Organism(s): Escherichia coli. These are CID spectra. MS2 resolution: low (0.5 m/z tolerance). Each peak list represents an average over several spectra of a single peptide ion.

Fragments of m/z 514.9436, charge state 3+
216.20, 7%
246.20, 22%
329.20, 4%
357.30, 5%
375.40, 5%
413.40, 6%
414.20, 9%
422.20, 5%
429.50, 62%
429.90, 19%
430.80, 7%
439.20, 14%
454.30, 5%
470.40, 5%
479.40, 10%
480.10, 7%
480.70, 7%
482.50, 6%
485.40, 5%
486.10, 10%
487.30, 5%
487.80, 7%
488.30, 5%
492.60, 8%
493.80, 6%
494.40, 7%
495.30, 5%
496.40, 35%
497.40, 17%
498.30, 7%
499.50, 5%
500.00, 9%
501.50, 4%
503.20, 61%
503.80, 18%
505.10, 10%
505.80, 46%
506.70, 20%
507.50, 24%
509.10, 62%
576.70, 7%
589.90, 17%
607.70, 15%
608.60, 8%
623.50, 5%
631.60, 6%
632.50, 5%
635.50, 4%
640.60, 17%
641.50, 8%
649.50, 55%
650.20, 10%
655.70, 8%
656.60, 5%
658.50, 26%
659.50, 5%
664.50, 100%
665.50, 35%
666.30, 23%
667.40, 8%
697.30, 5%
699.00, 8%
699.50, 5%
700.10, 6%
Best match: SKLKEYQYQEVK [near certain, 99%]
Matched intensity: 38%
Bonds covered: 6 of 11
Species: Escherichia coli
Fragment matches: 216.20: b2 | 246.20: y2 | 329.20: b3 | 439.20: b7^2 or b4-18 | 479.40: y7^2 | 486.10: y11^3 or y4-17 | 503.20: y4 | 509.10: parent-18^3 | 607.70: y9^2 | 649.50: b10^2 | 664.50: y10^2 | 699.00: b11^2